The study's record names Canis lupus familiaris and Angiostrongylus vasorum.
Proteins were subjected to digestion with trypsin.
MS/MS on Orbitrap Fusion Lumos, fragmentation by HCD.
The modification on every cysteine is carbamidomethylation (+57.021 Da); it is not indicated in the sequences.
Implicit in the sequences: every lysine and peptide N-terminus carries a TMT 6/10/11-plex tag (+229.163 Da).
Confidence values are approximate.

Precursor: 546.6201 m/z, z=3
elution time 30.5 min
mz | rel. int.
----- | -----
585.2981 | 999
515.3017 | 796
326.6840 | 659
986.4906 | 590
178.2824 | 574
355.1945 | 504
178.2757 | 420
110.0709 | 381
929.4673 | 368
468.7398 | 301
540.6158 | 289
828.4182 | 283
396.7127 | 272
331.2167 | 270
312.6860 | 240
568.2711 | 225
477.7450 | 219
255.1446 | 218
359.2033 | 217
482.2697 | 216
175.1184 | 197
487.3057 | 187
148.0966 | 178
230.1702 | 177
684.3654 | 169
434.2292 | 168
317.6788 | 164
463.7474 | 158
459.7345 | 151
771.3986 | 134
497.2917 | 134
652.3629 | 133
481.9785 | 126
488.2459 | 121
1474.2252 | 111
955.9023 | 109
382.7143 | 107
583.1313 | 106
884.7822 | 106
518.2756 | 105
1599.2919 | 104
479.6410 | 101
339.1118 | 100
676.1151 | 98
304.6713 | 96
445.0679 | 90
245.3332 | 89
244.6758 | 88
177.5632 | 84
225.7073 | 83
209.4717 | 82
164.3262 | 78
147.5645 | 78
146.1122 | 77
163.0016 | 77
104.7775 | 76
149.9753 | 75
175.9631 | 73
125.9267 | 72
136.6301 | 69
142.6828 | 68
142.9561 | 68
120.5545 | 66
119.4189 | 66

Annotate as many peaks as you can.
H immonium = 110.0709, y1 = 175.1184, cleaved tag = 230.1702, y2-NH3 = 255.1446, b4-H2O++ = 317.6788, b4++ = 326.6840, b1 = 331.2167, b5++ = 355.1945, y3 = 359.2033, b6-H2O++ = 396.7127, b7++ = 434.2292, b8-H2O++ = 468.7398, b8++ = 477.7450, a3 = 487.3057, y4 = 488.2459, b3-H2O = 497.2917, b3 = 515.3017, b9-H2O++ = 518.2756, p-H2O+++ = 540.6158, y5-NH3 = 568.2711, y5 = 585.2981, b4 = 652.3629, y6 = 684.3654, y7 = 771.3986, y8 = 828.4182, y9 = 929.4673, y10 = 986.4906

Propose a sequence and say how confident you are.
{"TPSHGTGSVPESPR": "99%"}

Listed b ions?
b1, b3, b4, b5, b7 and b8.